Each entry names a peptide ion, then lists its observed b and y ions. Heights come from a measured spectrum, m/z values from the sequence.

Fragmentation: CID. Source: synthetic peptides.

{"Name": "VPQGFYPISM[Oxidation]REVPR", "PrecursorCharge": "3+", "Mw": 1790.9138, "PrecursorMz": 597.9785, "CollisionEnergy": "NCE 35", "mz": [550.798, 632.329, 705.864, 734.374, 789.393, 798.404, 846.930], "intensity": [41, 24, 17, 100, 14, 86, 14], "ion": ["y9++", "y10++", "y11++", "y12++", "b7", "y13++", "y14++"]}

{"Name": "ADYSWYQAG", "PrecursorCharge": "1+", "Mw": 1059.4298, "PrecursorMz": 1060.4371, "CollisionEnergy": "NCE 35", "mz": [437.167, 438.198, 623.246, 624.278, 711.310, 786.309, 874.373, 914.368, 985.405], "intensity": [1, 4, 11, 4, 2, 26, 6, 42, 100], "ion": ["b4", "y4", "b5", "y5", "y6", "b6", "y7", "b7", "b8"]}

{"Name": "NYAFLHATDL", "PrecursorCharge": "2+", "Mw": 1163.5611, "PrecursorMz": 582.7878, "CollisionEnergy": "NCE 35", "mz": [247.129, 278.114, 278.640, 348.177, 349.151, 373.685, 409.203, 419.214, 444.235, 459.727, 496.219, 517.241, 525.766, 556.273, 609.303, 669.357, 746.362, 816.425, 817.399, 887.462, 918.447, 1033.474], "intensity": [37, 59, 6, 3, 46, 2, 5, 4, 2, 4, 25, 70, 13, 35, 7, 16, 2, 62, 19, 100, 47, 32], "ion": ["y2", "b2", "y5++", "y3", "b3", "b6++", "b7++", "y4", "y8++", "b8++", "b4", "b9++", "y9++", "y5", "b5", "y6", "b6", "y7", "b7", "y8", "b8", "b9"]}

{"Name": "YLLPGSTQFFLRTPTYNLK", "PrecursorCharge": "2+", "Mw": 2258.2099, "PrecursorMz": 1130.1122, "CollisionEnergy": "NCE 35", "mz": [374.240, 537.303, 735.404, 814.943, 836.451, 858.459, 935.497, 992.552, 1000.517, 1048.581, 1057.059, 1105.636, 1252.705, 1267.672, 1399.773, 1423.773, 1524.821, 1527.832, 1628.880, 1772.933, 1869.986, 1885.985], "intensity": [2, 2, 7, 1, 5, 2, 100, 36, 3, 2, 4, 4, 4, 1, 3, 5, 5, 2, 2, 1, 7, 1], "ion": ["y3", "y4", "y6", "y13++", "y7", "y14++", "y16++", "y8", "b17++", "y18++", "b18++", "y9", "y10", "b11", "y11", "b12", "b13", "y12", "y13", "y15", "y16", "b16"]}

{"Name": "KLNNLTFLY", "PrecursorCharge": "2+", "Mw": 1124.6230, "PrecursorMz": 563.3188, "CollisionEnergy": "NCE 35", "mz": [182.081, 242.186, 295.165, 356.229, 416.240, 442.234, 470.272, 472.782, 543.281, 583.356, 656.365, 684.404, 770.408, 831.472, 884.451, 944.556, 997.535], "intensity": [29, 2, 29, 2, 6, 13, 3, 51, 22, 22, 4, 18, 2, 55, 2, 100, 1], "ion": ["y1", "b2", "y2", "b3", "b7++", "y3", "b4", "b8++", "y4", "b5", "y5", "b6", "y6", "b7", "y7", "b8", "y8"]}

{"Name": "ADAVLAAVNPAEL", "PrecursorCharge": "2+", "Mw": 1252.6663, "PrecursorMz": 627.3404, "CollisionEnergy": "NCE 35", "mz": [258.108, 261.145, 357.177, 429.234, 470.261, 541.298, 543.277, 612.335, 642.346, 711.404, 713.383, 784.420, 825.446, 897.504, 993.536, 1122.579], "intensity": [1, 3, 8, 21, 14, 100, 91, 21, 13, 99, 97, 17, 21, 16, 19, 20], "ion": ["b3", "y2", "b4", "y4", "b5", "b6", "y5", "b7", "y6", "b8", "y7", "y8", "b9", "y9", "b11", "b12"]}

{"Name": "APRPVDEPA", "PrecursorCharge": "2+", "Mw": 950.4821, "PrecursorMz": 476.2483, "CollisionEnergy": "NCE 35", "mz": [187.108, 316.150, 325.198, 383.198, 422.251, 431.177, 440.730, 521.319, 530.246, 627.298, 636.346, 765.389, 783.400], "intensity": [52, 3, 5, 3, 4, 48, 6, 6, 1, 4, 13, 100, 2], "ion": ["y2", "y3", "b3", "b7++", "b4", "y4", "y8++", "b5", "y5", "y6", "b6", "b7", "y7"]}

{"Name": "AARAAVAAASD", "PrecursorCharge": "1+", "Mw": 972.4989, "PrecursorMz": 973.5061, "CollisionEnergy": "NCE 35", "mz": [299.183, 370.220, 441.257, 533.257, 540.325, 611.362, 675.331, 682.399, 753.437, 831.432, 840.469, 902.469], "intensity": [4, 2, 7, 2, 12, 10, 2, 12, 16, 24, 100, 4], "ion": ["b3", "b4", "b5", "y6", "b6", "b7", "y8", "b8", "b9", "y9", "b10", "y10"]}

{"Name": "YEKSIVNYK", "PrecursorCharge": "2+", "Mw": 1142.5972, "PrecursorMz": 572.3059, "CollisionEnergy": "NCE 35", "mz": [293.113, 310.176, 311.166, 417.721, 421.208, 424.219, 426.253, 490.774, 499.253, 508.240, 523.287, 621.324, 636.372, 720.393, 723.404, 834.436, 851.499, 980.541, 997.499], "intensity": [13, 8, 1, 15, 5, 14, 42, 10, 4, 19, 21, 7, 22, 9, 100, 11, 66, 7, 11], "ion": ["b2", "y2", "b5++", "b7++", "b3", "y3", "y7++", "y8++", "b8++", "b4", "y4", "b5", "y5", "b6", "y6", "b7", "y7", "y8", "b8"]}

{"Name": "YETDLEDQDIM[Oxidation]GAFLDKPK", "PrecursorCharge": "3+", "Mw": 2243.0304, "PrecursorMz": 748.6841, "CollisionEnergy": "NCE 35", "mz": [293.113, 372.261, 394.161, 509.188, 511.771, 568.313, 600.372, 622.272, 625.826, 689.855, 811.890, 868.432, 875.499, 925.946, 976.469, 994.400, 1022.534, 1040.991, 1135.618], "intensity": [14, 2, 3, 1, 1, 8, 2, 2, 1, 4, 16, 13, 1, 17, 100, 2, 2, 3, 2], "ion": ["b2", "y3", "b3", "b4", "y9++", "y10++", "y5", "b5", "y11++", "y12++", "y14++", "y15++", "y8", "y16++", "y17++", "b8", "y9", "y18++", "y10"]}